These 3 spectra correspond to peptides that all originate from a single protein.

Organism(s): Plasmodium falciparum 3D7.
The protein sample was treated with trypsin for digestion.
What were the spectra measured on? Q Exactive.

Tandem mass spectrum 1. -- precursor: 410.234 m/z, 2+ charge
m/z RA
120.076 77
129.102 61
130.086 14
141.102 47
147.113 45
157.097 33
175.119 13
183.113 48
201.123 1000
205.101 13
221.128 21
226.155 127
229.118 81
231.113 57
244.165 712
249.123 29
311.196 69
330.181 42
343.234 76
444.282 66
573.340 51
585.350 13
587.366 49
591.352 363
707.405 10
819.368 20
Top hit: DIFTVPK (99%)
Ion assignments: 147.113: y1 | 244.165: y2 | 343.234: y3 | 444.282: y4 | 591.352: y5 | 229.118: b2 | 129.102: y1-H2O | 130.086: y1-NH3 | 226.155: y2-H2O | 573.340: y5-H2O | 201.123: a2 | 221.128: int(FT-CO) | 231.113: int(FT-H2O) | 249.123: int(FT)

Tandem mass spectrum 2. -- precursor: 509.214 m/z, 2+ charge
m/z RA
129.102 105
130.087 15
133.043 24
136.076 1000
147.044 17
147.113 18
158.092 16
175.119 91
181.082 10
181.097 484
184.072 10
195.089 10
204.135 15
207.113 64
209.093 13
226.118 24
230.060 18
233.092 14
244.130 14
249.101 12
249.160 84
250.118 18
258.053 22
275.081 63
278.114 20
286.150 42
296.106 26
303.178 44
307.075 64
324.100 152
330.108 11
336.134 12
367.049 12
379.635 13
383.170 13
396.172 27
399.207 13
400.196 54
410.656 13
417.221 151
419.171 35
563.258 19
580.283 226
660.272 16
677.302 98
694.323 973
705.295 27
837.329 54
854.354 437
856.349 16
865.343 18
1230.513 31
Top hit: YC[+57.0215]NYNQR (99%)
Ion assignments: 175.119: y1 | 303.178: y2 | 417.221: y3 | 580.283: y4 | 694.323: y5 | 854.354: y6 | 324.100: b2 | 158.092: y1-NH3 | 286.150: y2-NH3 | 399.207: y3-H2O | 400.196: y3-NH3 | 563.258: y4-NH3 | 677.302: y5-NH3 | 837.329: y6-NH3 | 419.171: y6-NH3^2+ | 296.106: a2 | 250.118: int(NY-CO) | 275.081: int(C[+57.0215]N) | 278.114: int(NY) | 133.043: C(cam) immonium | 136.076: Y immonium

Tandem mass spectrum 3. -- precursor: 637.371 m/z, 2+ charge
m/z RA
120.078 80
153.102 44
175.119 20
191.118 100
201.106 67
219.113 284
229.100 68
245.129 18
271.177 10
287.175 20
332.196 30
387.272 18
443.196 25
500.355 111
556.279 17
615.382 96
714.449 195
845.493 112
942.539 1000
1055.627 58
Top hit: FALPMVDIVLR (99%)
Ion assignments: 175.119: y1 | 387.272: y3 | 500.355: y4 | 615.382: y5 | 714.449: y6 | 845.493: y7 | 942.539: y8 | 1055.627: y9 | 219.113: b2 | 332.196: b3 | 271.177: y2-NH3 | 191.118: a2 | 201.106: int(PM-CO) | 229.100: int(PM) | 443.196: int(PMVD) | 556.279: int(PMVDI)

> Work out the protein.
Uncharacterized protein (PF3D7_0811600, Q8IAV1).

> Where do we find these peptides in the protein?
FALPMVDIVLR (681-691), YCNYNQR (917-923), DIFTVPK (936-942).

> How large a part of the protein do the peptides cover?
The peptides include 25 of the 1210 residues of the protein (2%).